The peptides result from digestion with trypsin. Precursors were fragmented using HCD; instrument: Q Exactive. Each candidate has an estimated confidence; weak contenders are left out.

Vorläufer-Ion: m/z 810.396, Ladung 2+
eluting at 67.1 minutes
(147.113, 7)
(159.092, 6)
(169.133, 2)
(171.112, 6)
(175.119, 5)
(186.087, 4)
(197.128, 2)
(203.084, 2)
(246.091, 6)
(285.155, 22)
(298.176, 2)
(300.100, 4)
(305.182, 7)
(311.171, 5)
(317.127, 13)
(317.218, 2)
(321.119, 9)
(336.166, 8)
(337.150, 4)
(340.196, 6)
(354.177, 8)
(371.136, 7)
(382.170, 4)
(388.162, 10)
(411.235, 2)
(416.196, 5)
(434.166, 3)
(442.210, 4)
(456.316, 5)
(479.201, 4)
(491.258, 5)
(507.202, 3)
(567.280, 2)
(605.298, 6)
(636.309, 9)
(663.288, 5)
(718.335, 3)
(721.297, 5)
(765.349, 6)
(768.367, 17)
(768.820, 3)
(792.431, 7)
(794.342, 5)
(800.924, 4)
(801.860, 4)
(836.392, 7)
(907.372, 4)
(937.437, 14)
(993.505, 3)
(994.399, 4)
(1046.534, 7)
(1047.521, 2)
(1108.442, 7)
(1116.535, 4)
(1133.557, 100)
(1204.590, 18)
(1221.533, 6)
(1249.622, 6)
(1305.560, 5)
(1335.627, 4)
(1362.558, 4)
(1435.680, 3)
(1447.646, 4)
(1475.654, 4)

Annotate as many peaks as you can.
1133.557 y10, 285.155 b3, 1204.590 y11, 937.437 y8, 317.127 int. ANM, 388.162 int. ANMA, 636.309 y5, 836.392 y7, 246.091 int. NM, 765.349 y6, 171.112 b2, 416.196 b4, 175.119 y1, 186.087 int. AN, 1116.535 y10-NH3, 1335.627 y12, 298.176 int. PVT, 567.280 y10 2+, 197.128 int. PV, 169.133 int. PV-CO, 203.084 int. MA

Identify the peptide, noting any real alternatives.
VANMAPVTAEGFQER (0.99)